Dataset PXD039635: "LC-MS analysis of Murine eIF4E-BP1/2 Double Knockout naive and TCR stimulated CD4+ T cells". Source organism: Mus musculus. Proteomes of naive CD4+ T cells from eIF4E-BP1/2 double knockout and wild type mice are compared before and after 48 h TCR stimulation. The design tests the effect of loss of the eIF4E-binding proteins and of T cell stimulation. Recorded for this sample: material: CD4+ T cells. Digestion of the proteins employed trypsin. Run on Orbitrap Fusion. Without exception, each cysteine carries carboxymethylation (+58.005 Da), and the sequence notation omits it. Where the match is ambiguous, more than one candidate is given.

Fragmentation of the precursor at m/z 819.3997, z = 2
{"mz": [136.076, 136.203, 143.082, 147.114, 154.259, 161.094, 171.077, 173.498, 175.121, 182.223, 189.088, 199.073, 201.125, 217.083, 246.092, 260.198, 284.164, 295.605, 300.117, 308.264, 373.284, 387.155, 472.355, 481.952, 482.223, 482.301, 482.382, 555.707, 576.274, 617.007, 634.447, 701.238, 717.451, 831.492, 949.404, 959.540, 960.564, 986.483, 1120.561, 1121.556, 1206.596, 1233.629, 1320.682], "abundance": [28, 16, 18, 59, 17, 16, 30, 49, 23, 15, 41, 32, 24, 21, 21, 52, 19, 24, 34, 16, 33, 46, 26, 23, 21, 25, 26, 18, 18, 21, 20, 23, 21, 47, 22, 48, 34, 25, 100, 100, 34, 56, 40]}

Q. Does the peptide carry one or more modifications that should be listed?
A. The answer is no.

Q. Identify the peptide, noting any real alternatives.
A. TSESLCQNNMVILK
Est. probability: 99%

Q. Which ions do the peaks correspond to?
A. {"y1": 147.114, "y2": 260.198, "y3": 373.284, "y4": 472.355, "y6": 717.451, "y7": 831.492, "y8": 959.540, "y9": 1120.561, "y10": 1233.629, "y11": 1320.682, "b2": 189.088, "b2-H2O": 171.077, "b3-H2O": 300.117, "b4-H2O": 387.155, "a2": 161.094, "internal SE-H2O": 199.073, "internal SL": 201.125, "internal SE": 217.083, "internal NM": 246.092, "y9 iso1": 1121.556}

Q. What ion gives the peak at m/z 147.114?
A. You are looking at y1 at m/z 147.114, which corresponds to the last residue (K), charge 1+.